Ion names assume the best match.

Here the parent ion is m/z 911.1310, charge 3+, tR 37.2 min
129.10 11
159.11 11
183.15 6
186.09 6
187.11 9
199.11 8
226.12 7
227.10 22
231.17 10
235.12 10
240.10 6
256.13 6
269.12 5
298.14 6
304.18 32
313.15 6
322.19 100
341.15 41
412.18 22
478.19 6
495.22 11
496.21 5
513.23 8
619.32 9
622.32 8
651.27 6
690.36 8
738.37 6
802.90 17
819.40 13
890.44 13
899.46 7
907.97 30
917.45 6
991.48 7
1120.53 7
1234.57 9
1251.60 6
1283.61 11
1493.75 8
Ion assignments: y2 +VL = 231.17, y9 = 917.45, b3 +ALH = 322.19, b6 +PAE = 619.32, b7 +A = 690.36, b8 +E = 819.40, b9 +A = 890.44, b10 +T = 991.48, b11 +E = 1120.53, b12 +N = 1234.57, b14^2 +KL = 738.37, b15^2 +E = 802.90, b17^2 +PL = 907.97, b3-H2O = 304.18, SV-CO internal = 159.11, NA internal = 186.09, SV internal = 187.11, EP-CO internal = 199.11, EP internal = 227.10, HP internal = 235.12, PAE internal = 298.14, PEN internal = 341.15, PENA internal = 412.18, PENAT internal = 513.23, PLPENA internal = 622.32
What it could be:
1. ALHPAEAEATENKLEPLPENATSSVL | highly likely
Modifications: none; Elemental formula: C118H191N31O43; Precursor error: -0.0 ppm; Matched intensity: 79%; Backbone bonds with an ion: 12 of 25; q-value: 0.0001; Source protein: UDP-N-acetylglucosamine diphosphorylase (AA0117_g11974, A0A177D7D6); Protein positions: 84-109; Cleavage: one end was not made by the enzyme

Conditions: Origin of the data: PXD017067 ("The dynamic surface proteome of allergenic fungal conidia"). Experimental condition: organism: Alternaria alternata; material: resting conidia. Enzyme: trypsin. Instrument used: Q Exactive.